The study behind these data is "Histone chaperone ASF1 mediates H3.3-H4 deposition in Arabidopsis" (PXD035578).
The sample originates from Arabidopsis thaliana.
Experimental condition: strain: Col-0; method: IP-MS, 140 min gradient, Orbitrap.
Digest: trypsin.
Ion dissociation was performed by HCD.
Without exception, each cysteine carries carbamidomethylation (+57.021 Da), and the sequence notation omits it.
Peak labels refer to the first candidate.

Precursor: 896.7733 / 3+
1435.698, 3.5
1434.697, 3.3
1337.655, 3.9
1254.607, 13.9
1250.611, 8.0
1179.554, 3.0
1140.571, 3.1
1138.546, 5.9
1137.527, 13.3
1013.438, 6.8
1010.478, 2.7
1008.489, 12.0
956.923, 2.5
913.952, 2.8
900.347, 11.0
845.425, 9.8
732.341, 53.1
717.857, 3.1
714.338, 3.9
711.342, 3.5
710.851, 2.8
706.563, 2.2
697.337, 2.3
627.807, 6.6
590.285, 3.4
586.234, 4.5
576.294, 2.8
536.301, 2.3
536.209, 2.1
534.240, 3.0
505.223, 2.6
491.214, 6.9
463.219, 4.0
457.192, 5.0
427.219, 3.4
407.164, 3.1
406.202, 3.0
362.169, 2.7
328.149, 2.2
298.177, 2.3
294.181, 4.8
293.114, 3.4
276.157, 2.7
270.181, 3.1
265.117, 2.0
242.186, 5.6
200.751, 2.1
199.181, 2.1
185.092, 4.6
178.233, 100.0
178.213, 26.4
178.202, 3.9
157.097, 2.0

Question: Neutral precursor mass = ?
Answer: It comes to 2687.298 Da, via (m/z − 1.00728) × 3.

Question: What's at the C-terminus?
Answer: Lysine [K].

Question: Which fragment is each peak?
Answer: {"b2": 242.19, "y2": 276.16, "internal PSL": 298.18, "internal PTE": 328.15, "internal PSLE": 427.22, "internal PTEE": 457.19, "y4": 534.24, "internal PGHDE": 536.21, "internal PTEEE": 586.23, "internal PSLEY": 590.29, "b11++": 627.81, "b13-H2O++": 710.85, "b13-NH3++": 711.34, "y6-H2O": 714.34, "y12++": 717.86, "y6": 732.34, "y7": 845.43, "y8": 1008.49, "y17-NH3++": 1013.44, "y9": 1137.53, "b10": 1140.57, "y10": 1250.61, "b11": 1254.61, "y11": 1337.66, "y12": 1434.70, "y12 13C": 1435.70}

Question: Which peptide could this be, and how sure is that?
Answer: LKLPGHDESYNPSLEYIPTEEEK
ID confidence: almost certain

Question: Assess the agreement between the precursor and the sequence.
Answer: Theoretical m/z 896.7728; mass error +0.5 ppm.

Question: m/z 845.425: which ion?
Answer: That's y7 at m/z 845.425, in other words the last 7 residues (IPTEEEK), charge 1+.

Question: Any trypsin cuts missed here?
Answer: 1 altogether: after K2.

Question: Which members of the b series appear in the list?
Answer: b2, b10 and b11.